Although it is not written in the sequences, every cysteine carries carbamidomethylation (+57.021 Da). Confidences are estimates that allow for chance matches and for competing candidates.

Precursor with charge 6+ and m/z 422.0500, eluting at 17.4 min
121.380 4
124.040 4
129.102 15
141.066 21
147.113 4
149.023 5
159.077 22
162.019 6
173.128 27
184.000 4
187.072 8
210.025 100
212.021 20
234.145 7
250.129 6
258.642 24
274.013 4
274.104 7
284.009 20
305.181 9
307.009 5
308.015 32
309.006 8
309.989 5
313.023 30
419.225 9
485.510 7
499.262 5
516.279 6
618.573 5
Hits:
- GESLGIKHEEAPGHRPTTNPNASK, probability 90%
Modifications: none | Elemental formula: C106H171N35O37 | Calculated monoisotopic mass: 2526.2575 Da | Error: -0.5 ppm | Bond coverage: 7 of 23 | Protein match: Cysteine and glycine-rich protein 1 (CSRP1, P21291) | Position in protein: 85-108 | Organism: Homo sapiens | Observed mass: 2526.256 Da | Residues the ladder does not order: G1-E2, L4-N19
Ions assigned:
121.380 4 ?
124.040 4 ?
129.102 15 y1-18
141.066 21 ?
147.113 4 y1
149.023 5 ?
159.077 22 a2
162.019 6 ?
173.128 27 ?
184.000 4 ?
187.072 8 b2
210.025 100 ?
212.021 20 ?
234.145 7 y2
250.129 6 y5-17(2+)
258.642 24 y5(2+)
274.013 4 ?
274.104 7 b3
284.009 20 ?
305.181 9 y3
307.009 5 ?
308.015 32 ?
309.006 8 ?
309.989 5 ?
313.023 30 ?
419.225 9 y4
485.510 7 ?
499.262 5 ?
516.279 6 y5
618.573 5 ?

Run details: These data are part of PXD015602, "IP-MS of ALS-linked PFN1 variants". Source species: Homo sapiens. Peptides were generated by digestion with trypsin. Run on Q Exactive, fragmented with HCD.